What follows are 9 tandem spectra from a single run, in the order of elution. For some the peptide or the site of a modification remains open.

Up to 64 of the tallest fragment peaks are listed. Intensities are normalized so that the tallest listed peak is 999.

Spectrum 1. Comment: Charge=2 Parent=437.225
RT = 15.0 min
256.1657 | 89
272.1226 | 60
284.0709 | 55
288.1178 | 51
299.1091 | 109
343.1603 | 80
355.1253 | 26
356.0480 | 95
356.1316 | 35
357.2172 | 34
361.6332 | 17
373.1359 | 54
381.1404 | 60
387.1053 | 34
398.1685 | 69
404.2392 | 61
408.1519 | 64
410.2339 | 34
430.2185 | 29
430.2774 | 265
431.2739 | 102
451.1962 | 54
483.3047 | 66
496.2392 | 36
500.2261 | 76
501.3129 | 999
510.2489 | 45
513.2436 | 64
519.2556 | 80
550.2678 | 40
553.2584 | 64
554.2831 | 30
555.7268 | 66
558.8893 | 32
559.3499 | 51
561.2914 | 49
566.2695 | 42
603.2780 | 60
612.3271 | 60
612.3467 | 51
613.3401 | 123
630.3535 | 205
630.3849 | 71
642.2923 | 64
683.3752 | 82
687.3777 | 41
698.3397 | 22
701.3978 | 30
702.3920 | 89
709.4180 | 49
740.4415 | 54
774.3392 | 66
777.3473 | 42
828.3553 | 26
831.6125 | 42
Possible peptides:
1. GDAEAALAR [0.99]
Chemical formula: C35H60N12O14
Share of listed intensity explained: 47%
Source protein: Intermediate filament-like cell shape determinant creS (creS, A0A0H3CD98)
Protein's organism: Caulobacter vibrioides
Peaks accounted for: {"430.2774": "y4", "501.3129": "y5", "630.3535": "y6", "701.3978": "y7", "373.1359": "b4", "612.3467": "y6-18", "613.3401": "y6-17", "683.3752": "y7-18", "355.1253": "b4-18", "256.1657": "internal AAL", "272.1226": "internal AEA", "343.1603": "internal AEAA"}

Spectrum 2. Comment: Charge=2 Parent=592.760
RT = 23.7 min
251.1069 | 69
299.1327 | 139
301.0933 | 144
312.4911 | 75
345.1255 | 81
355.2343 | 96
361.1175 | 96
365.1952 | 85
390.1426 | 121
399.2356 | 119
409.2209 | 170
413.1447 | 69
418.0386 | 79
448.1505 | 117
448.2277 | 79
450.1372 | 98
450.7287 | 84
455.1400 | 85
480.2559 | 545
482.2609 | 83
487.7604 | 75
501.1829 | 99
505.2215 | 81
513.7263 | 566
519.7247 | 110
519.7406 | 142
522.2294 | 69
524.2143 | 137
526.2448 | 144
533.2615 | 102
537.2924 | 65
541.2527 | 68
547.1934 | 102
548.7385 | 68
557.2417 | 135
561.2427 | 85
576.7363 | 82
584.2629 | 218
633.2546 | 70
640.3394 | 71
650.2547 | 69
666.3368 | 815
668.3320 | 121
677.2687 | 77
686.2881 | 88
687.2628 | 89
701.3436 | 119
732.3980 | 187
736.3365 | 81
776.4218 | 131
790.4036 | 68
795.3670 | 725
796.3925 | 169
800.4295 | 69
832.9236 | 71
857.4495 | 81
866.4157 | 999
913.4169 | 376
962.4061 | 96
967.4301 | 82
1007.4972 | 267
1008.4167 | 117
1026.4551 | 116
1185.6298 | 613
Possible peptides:
1. ASC[Carbamidomethyl]AEWAYAR [0.99]
Chemical formula: C51H73N15O16S
Share of listed intensity explained: 46%
Source protein: Uncharacterized protein (CCNA_01024, A0A0H3C8F9)
Protein's organism: Caulobacter vibrioides
Peaks accounted for: {"409.2209": "y3", "480.2559": "y4", "666.3368": "y5", "795.3670": "y6", "866.4157": "y7", "1026.4551": "y8", "513.7263": "y8^2+", "557.2417": "y9^2+", "390.1426": "b4", "301.0933": "b3-18", "501.1829": "b5-18", "687.2628": "b6-18", "361.1175": "internal C[Carbamidomethyl]AE", "448.1505": "internal SC[Carbamidomethyl]AE", "547.1934": "internal C[Carbamidomethyl]AEW"}

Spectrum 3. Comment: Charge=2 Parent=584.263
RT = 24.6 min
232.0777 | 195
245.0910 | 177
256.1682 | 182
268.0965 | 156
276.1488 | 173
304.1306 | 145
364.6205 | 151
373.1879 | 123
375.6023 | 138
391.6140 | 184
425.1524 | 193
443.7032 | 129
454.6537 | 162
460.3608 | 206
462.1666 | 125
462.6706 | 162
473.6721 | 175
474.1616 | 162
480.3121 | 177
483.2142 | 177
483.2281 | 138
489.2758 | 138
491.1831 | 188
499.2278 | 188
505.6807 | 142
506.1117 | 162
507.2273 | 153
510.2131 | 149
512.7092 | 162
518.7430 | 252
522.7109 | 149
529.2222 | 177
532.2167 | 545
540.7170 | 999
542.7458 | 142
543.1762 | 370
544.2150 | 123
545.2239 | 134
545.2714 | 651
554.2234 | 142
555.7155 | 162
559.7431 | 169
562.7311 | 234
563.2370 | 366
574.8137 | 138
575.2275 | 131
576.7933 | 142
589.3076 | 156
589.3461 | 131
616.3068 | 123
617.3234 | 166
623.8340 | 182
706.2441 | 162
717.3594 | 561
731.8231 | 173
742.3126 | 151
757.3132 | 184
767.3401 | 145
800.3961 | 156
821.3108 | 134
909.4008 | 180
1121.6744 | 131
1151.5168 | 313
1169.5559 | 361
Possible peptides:
1. MATM[Oxidation]TAPWDK [0.90]
Chemical formula: C50H78N12O16S2
Share of listed intensity explained: 15%
Source protein: 6-phosphogluconolactonase (pgl, Q9A6N1)
Protein's organism: Caulobacter vibrioides
Peaks accounted for: {"545.2714": "y4", "616.3068": "y5", "717.3594": "y6", "483.2281": "y8^2+", "518.7430": "y9^2+", "304.1306": "b3", "800.3961": "y7-64"}

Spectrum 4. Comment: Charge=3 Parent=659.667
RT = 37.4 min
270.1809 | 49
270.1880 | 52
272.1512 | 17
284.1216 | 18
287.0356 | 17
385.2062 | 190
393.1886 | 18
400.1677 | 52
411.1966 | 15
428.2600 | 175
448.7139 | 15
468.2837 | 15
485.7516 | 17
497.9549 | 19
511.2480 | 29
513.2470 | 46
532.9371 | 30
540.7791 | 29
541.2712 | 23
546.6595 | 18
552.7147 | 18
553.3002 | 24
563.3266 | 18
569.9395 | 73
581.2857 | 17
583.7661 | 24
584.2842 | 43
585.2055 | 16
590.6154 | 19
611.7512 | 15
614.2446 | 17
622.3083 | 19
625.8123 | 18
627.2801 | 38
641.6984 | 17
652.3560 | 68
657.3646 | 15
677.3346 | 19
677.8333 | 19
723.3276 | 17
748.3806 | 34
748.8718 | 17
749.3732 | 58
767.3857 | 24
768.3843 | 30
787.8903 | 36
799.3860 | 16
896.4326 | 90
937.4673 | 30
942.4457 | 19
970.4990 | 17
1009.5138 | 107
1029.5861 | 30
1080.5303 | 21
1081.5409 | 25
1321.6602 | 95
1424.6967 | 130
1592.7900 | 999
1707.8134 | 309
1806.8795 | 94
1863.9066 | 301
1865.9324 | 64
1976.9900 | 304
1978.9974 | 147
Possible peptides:
1. IGVDPAAC[Carbamidomethyl]LALEDSHPGVR [0.99]
Chemical formula: C84H137N25O28S
Share of listed intensity explained: 77%
Source protein: Phosphatase/phosphohexomutase family protein (CCNA_02181, A0A0H3C8E9)
Protein's organism: Caulobacter vibrioides
Peaks accounted for: {"428.2600": "y4", "652.3560": "y6", "767.3857": "y7", "896.4326": "y8", "448.7139": "y8^2+", "1009.5138": "y9", "1080.5303": "y10", "540.7791": "y10^2+", "677.3346": "y12^2+", "1424.6967": "y13", "748.3806": "y14^2+", "1592.7900": "y15", "1707.8134": "y16", "569.9395": "y16^3+", "1806.8795": "y17", "1863.9066": "y18", "270.1809": "b3", "385.2062": "b4", "553.3002": "b6", "749.3732": "y7-18", "787.8903": "y15-18^2+", "1976.9900": "prec", "400.1677": "internal PAAC[Carbamidomethyl]", "513.2470": "internal PAAC[Carbamidomethyl]L", "584.2842": "internal PAAC[Carbamidomethyl]LA", "677.8333": "y12^2+ 13C", "1081.5409": "y10 13C"}

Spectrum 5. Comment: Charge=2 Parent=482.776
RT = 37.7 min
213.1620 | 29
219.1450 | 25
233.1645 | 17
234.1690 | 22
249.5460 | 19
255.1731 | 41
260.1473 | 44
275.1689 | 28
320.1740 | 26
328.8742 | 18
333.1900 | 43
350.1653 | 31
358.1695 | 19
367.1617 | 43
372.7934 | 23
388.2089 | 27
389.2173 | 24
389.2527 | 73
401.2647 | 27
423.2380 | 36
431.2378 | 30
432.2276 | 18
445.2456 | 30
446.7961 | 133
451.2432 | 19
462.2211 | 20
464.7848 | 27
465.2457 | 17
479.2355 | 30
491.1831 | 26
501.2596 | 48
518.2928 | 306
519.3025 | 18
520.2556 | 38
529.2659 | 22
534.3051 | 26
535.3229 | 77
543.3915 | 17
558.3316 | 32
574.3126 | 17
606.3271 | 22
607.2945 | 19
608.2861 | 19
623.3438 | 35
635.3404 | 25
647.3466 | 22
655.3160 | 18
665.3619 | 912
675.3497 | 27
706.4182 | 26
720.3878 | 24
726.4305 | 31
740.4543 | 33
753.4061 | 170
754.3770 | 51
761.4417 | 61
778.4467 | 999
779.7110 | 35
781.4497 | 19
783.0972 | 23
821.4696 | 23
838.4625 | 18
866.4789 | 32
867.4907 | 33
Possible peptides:
1. SVLFETLR [0.98]
Chemical formula: C44H73N11O13
Share of listed intensity explained: 56%
Source protein: Cytochrome P450 family protein (CCNA_03092, A0A0H3CCC4)
Protein's organism: Caulobacter vibrioides
Peaks accounted for: {"389.2527": "y3", "518.2928": "y4", "665.3619": "y5", "333.1900": "y5^2+", "778.4467": "y6", "647.3466": "y5-18", "213.1620": "internal VL"}

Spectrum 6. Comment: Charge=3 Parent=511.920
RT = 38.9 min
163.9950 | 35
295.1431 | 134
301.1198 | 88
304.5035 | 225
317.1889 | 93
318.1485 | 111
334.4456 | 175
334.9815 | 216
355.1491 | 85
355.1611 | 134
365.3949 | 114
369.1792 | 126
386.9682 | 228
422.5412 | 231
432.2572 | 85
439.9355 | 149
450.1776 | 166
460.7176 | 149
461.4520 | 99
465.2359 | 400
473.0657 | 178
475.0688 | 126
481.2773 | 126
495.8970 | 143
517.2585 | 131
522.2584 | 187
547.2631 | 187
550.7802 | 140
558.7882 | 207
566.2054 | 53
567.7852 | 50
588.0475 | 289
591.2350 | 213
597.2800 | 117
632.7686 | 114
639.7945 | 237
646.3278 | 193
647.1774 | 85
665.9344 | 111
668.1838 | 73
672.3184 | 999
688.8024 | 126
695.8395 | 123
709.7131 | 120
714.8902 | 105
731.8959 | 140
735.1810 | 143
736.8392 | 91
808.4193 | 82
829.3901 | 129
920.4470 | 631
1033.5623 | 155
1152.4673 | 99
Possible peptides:
1. DQGVTLFTSWHSR [0.90]
Chemical formula: C68H100N20O21
Share of listed intensity explained: 27%
Source protein: D-galactose 1-dehydrogenase (CCNA_01018, A0A0H3C753)
Protein's organism: Caulobacter vibrioides
Peaks accounted for: {"672.3184": "y5", "920.4470": "y7", "460.7176": "y7^2+", "517.2585": "y8^2+", "567.7852": "y9^2+", "301.1198": "b3", "558.7882": "y9-18^2+", "597.2800": "b6-17"}

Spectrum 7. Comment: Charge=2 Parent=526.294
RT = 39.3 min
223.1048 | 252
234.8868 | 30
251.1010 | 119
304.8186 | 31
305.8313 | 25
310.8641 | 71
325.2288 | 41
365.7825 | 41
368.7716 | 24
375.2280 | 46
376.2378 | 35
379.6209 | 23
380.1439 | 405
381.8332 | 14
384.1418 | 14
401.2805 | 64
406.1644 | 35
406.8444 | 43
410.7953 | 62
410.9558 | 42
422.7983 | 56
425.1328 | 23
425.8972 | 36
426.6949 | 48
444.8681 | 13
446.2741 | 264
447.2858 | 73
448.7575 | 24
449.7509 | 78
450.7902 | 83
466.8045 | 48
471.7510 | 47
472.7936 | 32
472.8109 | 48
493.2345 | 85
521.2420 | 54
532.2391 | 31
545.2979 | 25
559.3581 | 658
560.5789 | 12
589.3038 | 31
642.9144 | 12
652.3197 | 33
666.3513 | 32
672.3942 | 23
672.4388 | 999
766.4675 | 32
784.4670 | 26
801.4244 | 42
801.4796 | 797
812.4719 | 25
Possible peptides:
1. SYEILASLR [0.50]
2. SYEILASIR [0.50]
These differ only by I and L, which have the same mass.
Peaks accounted for for the leading candidate: {"375.2280": "y3", "446.2741": "y4", "559.3581": "y5", "672.4388": "y6", "801.4796": "y7", "251.1010": "b2", "380.1439": "b3", "493.2345": "b4", "784.4670": "y7-17", "223.1048": "a2"}

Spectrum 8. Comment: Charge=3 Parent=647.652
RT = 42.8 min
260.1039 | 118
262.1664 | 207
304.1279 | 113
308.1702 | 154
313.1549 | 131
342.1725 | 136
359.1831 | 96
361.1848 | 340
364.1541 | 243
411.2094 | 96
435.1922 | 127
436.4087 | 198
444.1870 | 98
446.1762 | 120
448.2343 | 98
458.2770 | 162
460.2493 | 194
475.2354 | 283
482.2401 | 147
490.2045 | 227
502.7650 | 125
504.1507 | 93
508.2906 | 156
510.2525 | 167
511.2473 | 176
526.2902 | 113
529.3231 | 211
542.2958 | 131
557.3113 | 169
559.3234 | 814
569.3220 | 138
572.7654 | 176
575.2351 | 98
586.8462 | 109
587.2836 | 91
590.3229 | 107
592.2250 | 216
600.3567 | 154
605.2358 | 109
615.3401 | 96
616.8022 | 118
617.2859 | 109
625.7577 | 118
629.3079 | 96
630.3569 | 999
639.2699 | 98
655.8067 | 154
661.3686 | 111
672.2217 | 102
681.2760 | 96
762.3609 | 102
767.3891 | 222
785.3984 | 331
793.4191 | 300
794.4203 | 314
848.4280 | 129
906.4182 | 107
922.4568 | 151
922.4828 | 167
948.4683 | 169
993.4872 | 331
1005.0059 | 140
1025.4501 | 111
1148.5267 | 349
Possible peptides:
1. VC[Carbamidomethyl]ALLGGGGYAEYAVVDAR [0.99]
Chemical formula: C85H133N23O27S
Share of listed intensity explained: 41%
Source protein: NAD(P)H quinone oxidoreductase, PIG3 family (CCNA_03402, A0A0H3CBI0)
Protein's organism: Caulobacter vibrioides
Peaks accounted for: {"361.1848": "y3", "460.2493": "y4", "559.3234": "y5", "630.3569": "y6", "793.4191": "y7", "922.4568": "y8", "993.4872": "y9", "260.1039": "b2", "557.3113": "b5", "785.3984": "b9", "948.4683": "b10", "1148.5267": "b12", "542.2958": "y5-17", "655.8067": "y13-17^2+", "767.3891": "b9-18"}

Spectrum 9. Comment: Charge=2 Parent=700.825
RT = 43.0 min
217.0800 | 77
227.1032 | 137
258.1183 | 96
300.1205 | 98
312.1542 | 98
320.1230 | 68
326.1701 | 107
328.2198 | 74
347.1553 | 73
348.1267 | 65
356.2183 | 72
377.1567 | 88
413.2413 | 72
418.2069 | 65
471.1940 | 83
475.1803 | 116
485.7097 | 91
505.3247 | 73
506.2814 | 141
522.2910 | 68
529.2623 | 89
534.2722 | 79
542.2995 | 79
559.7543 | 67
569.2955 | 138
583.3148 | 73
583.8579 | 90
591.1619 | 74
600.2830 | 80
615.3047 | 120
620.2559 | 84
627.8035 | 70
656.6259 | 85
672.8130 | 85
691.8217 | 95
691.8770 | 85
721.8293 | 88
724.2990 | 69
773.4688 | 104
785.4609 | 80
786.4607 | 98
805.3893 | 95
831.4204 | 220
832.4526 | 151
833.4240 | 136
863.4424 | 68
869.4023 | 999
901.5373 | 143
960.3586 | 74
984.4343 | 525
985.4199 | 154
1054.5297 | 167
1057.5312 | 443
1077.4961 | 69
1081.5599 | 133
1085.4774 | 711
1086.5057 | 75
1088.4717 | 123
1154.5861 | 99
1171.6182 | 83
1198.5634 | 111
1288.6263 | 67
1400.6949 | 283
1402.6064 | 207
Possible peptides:
1. AMITDPDDFFTK [0.90]
Chemical formula: C63H93N13O21S
Share of listed intensity explained: 30%
Source protein: OmdA-family protein (CCNA_01299, A0A0H3C7M3)
Protein's organism: Caulobacter vibrioides
Peaks accounted for: {"542.2995": "y4", "869.4023": "y7", "984.4343": "y8", "1085.4774": "y9", "1198.5634": "y10", "691.8217": "prec-18^2+", "475.1803": "internal PDDF"}

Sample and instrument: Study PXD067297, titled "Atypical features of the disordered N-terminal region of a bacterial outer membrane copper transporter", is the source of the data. The sample is from Caulobacter vibrioides NA1000. Periplasmic/OM extraction with Zwittergent, FASP digestion with trypsin or trypsin/Glu-C, nanoElute C18 column, timsTOF Pro PASEF, Mascot search. The sample: strain: NA1000; medium: PYE. Enzymatic digestion was performed using trypsin. Measured on timsTOF Pro.